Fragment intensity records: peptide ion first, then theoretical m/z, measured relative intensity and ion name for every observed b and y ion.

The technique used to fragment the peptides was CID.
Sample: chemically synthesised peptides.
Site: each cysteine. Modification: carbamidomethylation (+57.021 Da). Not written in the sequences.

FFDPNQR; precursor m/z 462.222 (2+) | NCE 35
175.119	10	y1
257.640	5	y4^2
295.144	348	b2
303.178	2	y2
315.154	28	y5^2
388.688	22	y6^2
410.171	302	b3
417.220	12	y3
507.224	2	b4
514.273	440	y4
621.267	2	b5
629.300	999	y5
749.325	14	b6
776.369	47	y6

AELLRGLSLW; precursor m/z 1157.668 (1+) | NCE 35
405.213	4	y3
427.255	26	b4
518.297	3	y4
575.319	2	y5
583.356	228	b5
640.378	38	b6
731.420	59	y6
753.462	63	b7
840.494	97	b8
844.504	45	y7
953.578	334	b9
957.588	999	y8
1086.631	14	y9

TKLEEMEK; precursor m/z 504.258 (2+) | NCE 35
147.113	12	y1
230.150	168	b2
276.155	23	y2
301.163	4	b5^2
333.144	6	y5^2
343.234	97	b3
389.686	13	y6^2
407.196	84	y3
431.205	30	b7^2
453.734	137	y7^2
472.277	312	b4
536.238	67	y4
601.319	60	b5
665.281	248	y5
732.360	31	b6
778.365	999	y6
861.402	96	b7
906.460	5	y7

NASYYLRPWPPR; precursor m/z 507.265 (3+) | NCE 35
175.119	9	y1
185.116	11	y3^2
186.087	86	b2
272.172	8	y2
273.119	16	b3
278.156	1	y4^2
326.682	23	y5^2
369.224	9	y3
404.732	71	y6^2
434.719	82	b7^2
436.183	19	b4
461.275	86	y7^2
542.806	171	y8^2
555.304	3	y4
576.285	21	b9^2
599.246	10	b5
624.338	420	y9^2
624.812	420	b10^2
652.357	77	y5
667.854	999	y10^2
673.338	28	b11^2
703.372	57	y11^2
712.330	31	b6
808.458	5	y6
868.431	30	b7
965.484	1	b8

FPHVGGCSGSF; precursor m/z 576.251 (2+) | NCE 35
166.086	91	y1
245.128	51	b2
253.118	231	y2
298.153	5	b6^2
310.140	65	y3
378.168	23	b7^2
382.187	109	b3
397.172	105	y4
421.684	43	b8^2
450.195	75	b9^2
454.190	37	y9^2
481.256	240	b4
493.711	999	b10^2
502.716	247	y10^2
538.277	134	b5
557.202	80	y5
595.299	81	b6
614.224	90	y6
671.245	215	y7
755.329	364	b7
770.314	148	y8
842.361	370	b8
899.383	613	b9
907.373	56	y9
986.415	880	b10
1004.425	61	y10

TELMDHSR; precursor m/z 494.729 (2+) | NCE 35
175.119	26	y1
231.098	395	b2
257.622	11	y4^2
262.151	75	y2
323.142	24	y5^2
344.182	193	b3
364.158	10	b6^2
379.684	999	y6^2
399.210	249	y3
407.674	3	b7^2
444.206	79	y7^2
475.222	41	b4
514.237	369	y4
590.249	55	b5
645.277	590	y5
727.308	50	b6
758.361	867	y6
814.340	26	b7
887.404	18	y7